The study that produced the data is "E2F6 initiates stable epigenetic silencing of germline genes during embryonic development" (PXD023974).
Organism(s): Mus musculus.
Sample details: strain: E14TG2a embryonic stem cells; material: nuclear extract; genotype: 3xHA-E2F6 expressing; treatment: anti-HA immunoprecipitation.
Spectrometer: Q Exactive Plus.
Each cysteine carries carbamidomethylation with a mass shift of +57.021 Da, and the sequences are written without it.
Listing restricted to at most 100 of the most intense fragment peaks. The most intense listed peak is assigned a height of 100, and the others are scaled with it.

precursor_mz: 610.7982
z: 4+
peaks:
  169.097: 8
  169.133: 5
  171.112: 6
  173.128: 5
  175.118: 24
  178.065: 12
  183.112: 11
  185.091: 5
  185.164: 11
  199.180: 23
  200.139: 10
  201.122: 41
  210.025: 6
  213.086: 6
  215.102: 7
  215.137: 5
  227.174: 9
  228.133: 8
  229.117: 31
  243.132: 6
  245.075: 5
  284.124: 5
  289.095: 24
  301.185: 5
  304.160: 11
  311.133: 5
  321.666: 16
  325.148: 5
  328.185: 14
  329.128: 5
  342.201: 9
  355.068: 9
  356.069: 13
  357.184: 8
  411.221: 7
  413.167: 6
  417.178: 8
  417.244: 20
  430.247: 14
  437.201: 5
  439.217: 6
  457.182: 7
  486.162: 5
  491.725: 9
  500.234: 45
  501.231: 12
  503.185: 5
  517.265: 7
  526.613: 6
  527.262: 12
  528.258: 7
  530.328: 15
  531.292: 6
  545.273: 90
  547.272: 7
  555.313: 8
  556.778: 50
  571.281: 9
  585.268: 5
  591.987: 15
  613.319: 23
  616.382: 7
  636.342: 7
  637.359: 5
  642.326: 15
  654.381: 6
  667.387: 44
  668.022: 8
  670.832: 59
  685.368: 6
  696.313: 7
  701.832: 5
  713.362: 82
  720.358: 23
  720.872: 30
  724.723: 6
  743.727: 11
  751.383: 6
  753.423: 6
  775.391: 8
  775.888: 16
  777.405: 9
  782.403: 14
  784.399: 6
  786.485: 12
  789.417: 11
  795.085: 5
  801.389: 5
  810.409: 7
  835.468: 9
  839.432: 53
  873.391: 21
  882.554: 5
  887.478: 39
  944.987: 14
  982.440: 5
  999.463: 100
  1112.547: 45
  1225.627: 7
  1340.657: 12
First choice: KMGLDPACQVDIICGDHLLER
Estimated probability: 99%
Other candidates: none
Precursor error: -2.9 ppm
Cleavages seen: 16 of 20
Taxon: Mus musculus
Order not shown by the fragments: K1-L4, G15-D16
Explained peaks: 169.097 -> int. PA, 171.112 -> int. GL, 175.118 -> y1, 185.091 -> int. DP-CO, 199.180 -> int. II-CO, 200.139 -> int. QV-CO, 201.122 -> int. LD-CO, 213.086 -> int. DP, 215.102 -> int. VD, 215.137 -> int. LE-CO, 227.174 -> int. II, 228.133 -> int. QV, 229.117 -> int. LD, 243.132 -> int. LE, 284.124 -> int. DPA, 289.095 -> int. CQ, 304.160 -> y2, 321.666 -> b6++, 328.185 -> int. VDI, 329.128 -> int. PAC, 342.201 -> int. DII, 357.184 -> b7++, 417.178 -> int. MGLD, 417.244 -> y3, 430.247 -> b4, 437.201 -> b8++, 457.182 -> int. PACQ, 491.725 -> y8-NH3++, 500.234 -> y8++, 501.231 -> b9++, 503.185 -> int. CQVD, 527.262 -> b5-H2O, 528.258 -> b5-H2O iso1, 530.328 -> y4, 545.273 -> b5, 556.778 -> y9++, 613.319 -> y10++, 642.326 -> b6, 667.387 -> y5, 670.832 -> y11++, 685.368 -> a7, 713.362 -> b7, 775.391 -> y13-H2O++, 775.888 -> y13-NH3++, 784.399 -> y13++, 839.432 -> y7, 873.391 -> b8, 982.440 -> y8-NH3, 999.463 -> y8, 1112.547 -> y9, 1225.627 -> y10, 1340.657 -> y11